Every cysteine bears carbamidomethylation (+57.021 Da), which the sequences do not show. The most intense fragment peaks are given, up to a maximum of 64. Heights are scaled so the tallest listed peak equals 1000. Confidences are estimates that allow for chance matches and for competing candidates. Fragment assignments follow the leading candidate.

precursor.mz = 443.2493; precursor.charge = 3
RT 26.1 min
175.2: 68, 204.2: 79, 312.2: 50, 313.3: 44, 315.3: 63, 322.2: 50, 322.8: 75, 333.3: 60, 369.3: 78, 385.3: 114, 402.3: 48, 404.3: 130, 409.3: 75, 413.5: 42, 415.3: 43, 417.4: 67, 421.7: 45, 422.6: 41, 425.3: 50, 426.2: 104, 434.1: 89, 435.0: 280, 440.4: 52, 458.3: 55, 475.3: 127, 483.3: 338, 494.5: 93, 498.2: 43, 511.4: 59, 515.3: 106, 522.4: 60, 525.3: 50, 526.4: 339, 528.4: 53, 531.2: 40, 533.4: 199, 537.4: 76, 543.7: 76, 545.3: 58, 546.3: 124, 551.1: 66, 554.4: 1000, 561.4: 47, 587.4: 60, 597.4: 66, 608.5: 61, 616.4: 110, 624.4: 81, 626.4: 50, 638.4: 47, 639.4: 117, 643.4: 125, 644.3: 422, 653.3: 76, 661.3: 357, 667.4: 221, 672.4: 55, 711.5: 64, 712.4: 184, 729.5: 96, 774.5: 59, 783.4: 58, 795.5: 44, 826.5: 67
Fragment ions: 204.2 y(2) +GK | 333.3 y(3) +E | 404.3 y(4) +A | 533.4 y(5) +E | 661.3 y(6) +Q | 774.5 y(7) +L | 369.3 b(3) +RIV | 483.3 b(4) +N | 554.4 b(5) +A | 667.4 b(6) +L | 795.5 b(7) +Q | 515.3 y(5)-H2O | 643.4 y(6)-H2O | 644.3 y(6)-NH3 | 526.4 a(5)
Putative peptide: RIVNALQEAEGK - very strong
Modified residues: none | Monoisotopic mass: 1326.7256 Da | Precursor error: +0.4 ppm | Matched intensity: 50% | Cleavages seen: 8 of 11 | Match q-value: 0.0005 | Precursor neutral mass: 1326.726 Da | Residues the ladder does not order: R1-V3, G11-K12

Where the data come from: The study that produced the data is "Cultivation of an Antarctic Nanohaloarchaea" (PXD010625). The sample: run type: fraction series; organism: Candidatus Nanohaloarchaeum antarcticus with Halorubrum lacusprofundi (enrichment co-culture); material: cells (whole cell protein extract); extract: SDS-PAGE gel slice, in-gel trypsin digest; fraction: gel slice below 52 kDa. The digestion used trypsin. The spectra were recorded on Orbitrap Fusion Lumos. Fragments were measured at unit resolution, so match them within 0.5 m/z.